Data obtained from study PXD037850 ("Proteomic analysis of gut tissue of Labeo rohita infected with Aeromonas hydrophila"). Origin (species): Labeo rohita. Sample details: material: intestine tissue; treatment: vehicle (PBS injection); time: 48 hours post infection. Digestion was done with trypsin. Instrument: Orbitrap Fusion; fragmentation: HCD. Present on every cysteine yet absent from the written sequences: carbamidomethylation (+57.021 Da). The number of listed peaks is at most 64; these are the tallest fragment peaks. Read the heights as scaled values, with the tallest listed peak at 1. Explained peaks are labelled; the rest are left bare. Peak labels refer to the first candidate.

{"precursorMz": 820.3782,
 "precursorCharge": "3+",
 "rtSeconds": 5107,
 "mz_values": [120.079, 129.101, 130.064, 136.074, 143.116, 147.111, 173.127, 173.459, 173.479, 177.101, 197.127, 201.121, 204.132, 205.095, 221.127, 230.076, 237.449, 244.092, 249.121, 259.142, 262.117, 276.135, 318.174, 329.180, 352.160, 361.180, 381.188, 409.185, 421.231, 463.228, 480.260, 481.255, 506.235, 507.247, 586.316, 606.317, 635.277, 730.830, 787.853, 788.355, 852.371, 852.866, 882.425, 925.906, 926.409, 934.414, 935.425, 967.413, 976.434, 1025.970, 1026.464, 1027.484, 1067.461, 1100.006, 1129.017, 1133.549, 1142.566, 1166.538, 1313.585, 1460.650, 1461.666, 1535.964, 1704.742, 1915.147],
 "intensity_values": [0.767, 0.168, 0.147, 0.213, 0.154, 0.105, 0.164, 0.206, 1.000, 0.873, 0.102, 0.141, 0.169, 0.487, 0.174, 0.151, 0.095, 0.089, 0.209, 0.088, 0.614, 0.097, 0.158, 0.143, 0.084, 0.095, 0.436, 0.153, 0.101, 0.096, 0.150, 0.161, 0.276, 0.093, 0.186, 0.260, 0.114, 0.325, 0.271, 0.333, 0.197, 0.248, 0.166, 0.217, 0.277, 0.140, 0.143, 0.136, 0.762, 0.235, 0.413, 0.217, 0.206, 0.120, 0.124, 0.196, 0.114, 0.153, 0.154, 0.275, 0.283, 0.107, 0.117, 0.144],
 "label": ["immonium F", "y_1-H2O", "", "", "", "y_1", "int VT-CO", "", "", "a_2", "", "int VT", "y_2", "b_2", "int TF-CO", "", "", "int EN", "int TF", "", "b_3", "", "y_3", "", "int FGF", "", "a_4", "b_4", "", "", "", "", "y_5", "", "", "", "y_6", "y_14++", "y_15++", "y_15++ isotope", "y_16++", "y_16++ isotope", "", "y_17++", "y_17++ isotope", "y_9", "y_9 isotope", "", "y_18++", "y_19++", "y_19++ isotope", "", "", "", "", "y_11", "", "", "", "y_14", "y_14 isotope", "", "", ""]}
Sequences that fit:
#1 GFGFVTFENPDDAKDALEGMNGK 99%
Mods: none; Elemental formula: C108H159N27O37S; Precursor error: +0.7 ppm; Explained intensity: 64%; Taxon: Labeo rohita; Measured neutral mass: 2458.113 Da